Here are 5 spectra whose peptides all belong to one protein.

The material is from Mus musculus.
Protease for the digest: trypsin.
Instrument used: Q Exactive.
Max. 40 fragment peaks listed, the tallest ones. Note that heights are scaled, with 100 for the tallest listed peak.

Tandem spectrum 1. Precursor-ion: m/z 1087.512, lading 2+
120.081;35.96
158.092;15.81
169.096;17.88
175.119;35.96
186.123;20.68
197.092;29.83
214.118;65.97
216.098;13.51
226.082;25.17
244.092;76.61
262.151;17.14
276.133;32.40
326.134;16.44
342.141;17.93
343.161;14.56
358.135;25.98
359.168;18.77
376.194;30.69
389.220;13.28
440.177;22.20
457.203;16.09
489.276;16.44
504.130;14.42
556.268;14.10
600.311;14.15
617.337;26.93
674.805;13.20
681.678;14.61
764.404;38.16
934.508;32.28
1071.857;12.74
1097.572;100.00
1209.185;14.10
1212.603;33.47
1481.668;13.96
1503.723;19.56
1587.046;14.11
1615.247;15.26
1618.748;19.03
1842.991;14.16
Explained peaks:
- y(1)+, 175.119
- y(2)+, 262.151
- y(3)+, 376.194
- y(4)+, 489.276
- y(5)+, 617.337
- y(6)+, 764.404
- y(8)+, 934.508
- y(9)+, 1097.572
- y(10)+, 1212.603
- y(13)+, 1503.723
- y(14)+, 1618.748
- b(2)+, 214.118
- b(3)+, 343.161
- b(4)+, 457.203
- b(5)+, 556.268
- y(1)-NH3+, 158.092
- y(3)-NH3+, 359.168
- y(5)-NH3+, 600.311
- b(2)-NH3+, 197.092
- b(3)-NH3+, 326.134
- b(4)-NH3+, 440.177
- a(2)+, 186.123
- internal NE-CO, 216.098
- internal NE-H2O, 226.082
- internal NE, 244.092
- internal FQ, 276.133
- internal NEN, 358.135
- internal IFQ, 389.220
- immonium F, 120.081
Assignment: VNENVDGSFDYGIFQINSR, firm

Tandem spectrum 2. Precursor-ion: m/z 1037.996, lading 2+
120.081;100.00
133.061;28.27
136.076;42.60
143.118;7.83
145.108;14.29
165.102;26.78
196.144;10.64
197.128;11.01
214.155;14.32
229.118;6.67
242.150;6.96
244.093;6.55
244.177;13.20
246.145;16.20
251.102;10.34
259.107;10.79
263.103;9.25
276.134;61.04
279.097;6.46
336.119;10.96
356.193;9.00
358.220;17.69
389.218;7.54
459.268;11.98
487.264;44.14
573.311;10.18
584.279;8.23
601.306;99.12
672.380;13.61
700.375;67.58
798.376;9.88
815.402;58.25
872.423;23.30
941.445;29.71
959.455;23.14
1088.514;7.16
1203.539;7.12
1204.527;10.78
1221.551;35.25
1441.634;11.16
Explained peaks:
- y(1)+, 133.061
- y(2)+, 246.145
- b(1)+, 244.177
- b(2)+, 358.220
- b(3)+, 487.264
- b(4)+, 601.306
- b(5)+, 700.375
- b(6)+, 815.402
- b(7)+, 872.423
- b(8)+, 959.455
- b(10)+, 1221.551
- b(12)+, 1441.634
- y(2)-NH3+, 229.118
- y(3)-H2O+, 356.193
- b(4)-NH3+, 584.279
- b(6)-NH3+, 798.376
- b(8)-H2O+, 941.445
- b(9)-H2O+, 1088.514
- b(10)-H2O+, 1203.539
- b(10)-NH3+, 1204.527
- a(3)+, 459.268
- a(4)+, 573.311
- a(5)+, 672.380
- internal QI-CO, 214.155
- internal QI, 242.150
- internal NE, 244.093
- internal DY-CO, 251.102
- internal FD, 263.103
- internal FQ, 276.134
- internal DY, 279.097
- internal DYG, 336.119
- internal IFQ, 389.218
- immonium F, 120.081
- immonium Y, 136.076
- cleaved tag, 145.108
Assignment: (itraq4)-VNENVDGSFDYGIFQIN, firm

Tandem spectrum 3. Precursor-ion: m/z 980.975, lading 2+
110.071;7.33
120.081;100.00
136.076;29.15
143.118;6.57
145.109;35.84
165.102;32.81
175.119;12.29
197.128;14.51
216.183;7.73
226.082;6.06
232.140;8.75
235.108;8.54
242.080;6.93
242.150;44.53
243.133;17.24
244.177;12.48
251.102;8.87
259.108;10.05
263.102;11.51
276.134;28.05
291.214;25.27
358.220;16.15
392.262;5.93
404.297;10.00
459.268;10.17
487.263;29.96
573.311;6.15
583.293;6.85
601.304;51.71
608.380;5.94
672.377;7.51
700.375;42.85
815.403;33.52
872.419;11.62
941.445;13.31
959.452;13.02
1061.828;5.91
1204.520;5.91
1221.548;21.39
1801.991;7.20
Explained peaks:
- b(1)+, 244.177
- b(2)+, 358.220
- b(3)+, 487.263
- b(4)+, 601.304
- b(5)+, 700.375
- b(6)+, 815.403
- b(7)+, 872.419
- b(8)+, 959.452
- b(10)+, 1221.548
- y(2)-H2O+, 242.150
- y(2)-NH3+, 243.133
- b(4)-H2O+, 583.293
- b(8)-H2O+, 941.445
- b(10)-NH3+, 1204.520
- a(1)+, 216.183
- a(3)+, 459.268
- a(4)+, 573.311
- a(5)+, 672.377
- internal SF, 235.108
- internal FD, 263.102
- internal FQ, 276.134
- immonium F, 120.081
- immonium Y, 136.076
- cleaved tag, 145.109
Assignment: (itraq4)-VNENVDGSFDYGIFQI, firm

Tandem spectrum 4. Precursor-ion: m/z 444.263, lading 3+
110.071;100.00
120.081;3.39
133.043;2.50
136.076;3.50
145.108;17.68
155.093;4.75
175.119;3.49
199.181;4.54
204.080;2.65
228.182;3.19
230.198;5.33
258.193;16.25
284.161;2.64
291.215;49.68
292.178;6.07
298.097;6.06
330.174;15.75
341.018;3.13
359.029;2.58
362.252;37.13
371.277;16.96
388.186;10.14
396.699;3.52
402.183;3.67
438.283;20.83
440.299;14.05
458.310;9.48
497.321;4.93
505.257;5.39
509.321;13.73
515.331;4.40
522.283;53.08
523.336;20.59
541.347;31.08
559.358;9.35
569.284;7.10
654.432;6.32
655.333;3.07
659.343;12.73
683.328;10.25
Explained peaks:
- y(1)+, 291.215
- y(2)+, 362.252
- y(3)+, 522.283
- y(4)+, 659.343
- y(4)++, 330.174
- b(1)+, 258.193
- b(2)+, 371.277
- b(3)+, 458.310
- b(4)+, 559.358
- y(3)-NH3+, 505.257
- b(3)-H2O+, 440.299
- b(4)-H2O+, 541.347
- b(5)-H2O+, 654.432
- a(1)+, 230.198
- internal HC(cam), 298.097
- immonium H, 110.071
- immonium C(cam), 133.043
- cleaved tag, 145.108
Assignment: (itraq4)-LISTIHC(cam)AK(itraq4), firm

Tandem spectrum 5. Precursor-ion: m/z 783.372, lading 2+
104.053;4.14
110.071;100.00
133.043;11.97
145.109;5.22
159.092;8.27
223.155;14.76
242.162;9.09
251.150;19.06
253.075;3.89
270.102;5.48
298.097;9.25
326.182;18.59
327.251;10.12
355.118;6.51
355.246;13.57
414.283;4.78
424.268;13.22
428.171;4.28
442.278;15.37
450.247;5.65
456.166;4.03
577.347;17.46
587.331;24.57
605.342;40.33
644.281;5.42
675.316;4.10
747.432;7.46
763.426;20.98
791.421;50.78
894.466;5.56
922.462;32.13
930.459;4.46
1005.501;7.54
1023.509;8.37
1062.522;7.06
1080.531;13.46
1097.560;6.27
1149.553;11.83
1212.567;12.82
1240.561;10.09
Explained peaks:
- y(3)+, 326.182
- y(6)+, 644.281
- b(1)+, 242.162
- b(2)+, 355.246
- b(3)+, 442.278
- b(4)+, 605.342
- b(5)+, 791.421
- b(6)+, 922.462
- b(7)+, 1023.509
- b(8)+, 1080.531
- b(9)+, 1240.561
- b(3)-H2O+, 424.268
- b(4)-H2O+, 587.331
- b(7)-H2O+, 1005.501
- b(8)-H2O+, 1062.522
- a(2)+, 327.251
- a(3)+, 414.283
- a(4)+, 577.347
- a(5)+, 763.426
- a(6)+, 894.466
- a(9)+, 1212.567
- internal HL-CO, 223.155
- internal HL, 251.150
- internal C(cam)H-CO, 270.102
- internal C(cam)H, 298.097
- internal GC(cam)H, 355.118
- internal TGC(cam)H, 456.166
- immonium M, 104.053
- immonium H, 110.071
- immonium C(cam), 133.043
- immonium W, 159.092
- cleaved tag, 145.109
Assignment: (itraq4)-PLSYWMTGC(cam)HLG, firm

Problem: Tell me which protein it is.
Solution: Lysozyme-like protein 6 (Lyzl6, Q9DA11).

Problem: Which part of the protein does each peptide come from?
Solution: VNENVDGSFDYGIFQI (62-77), VNENVDGSFDYGIFQIN (62-78), VNENVDGSFDYGIFQINSR (62-80), LISTIHCAK (106-114), PLSYWMTGCHLG (137-148).

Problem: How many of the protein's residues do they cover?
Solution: The peptides include 40 of the 148 residues of the protein (27%).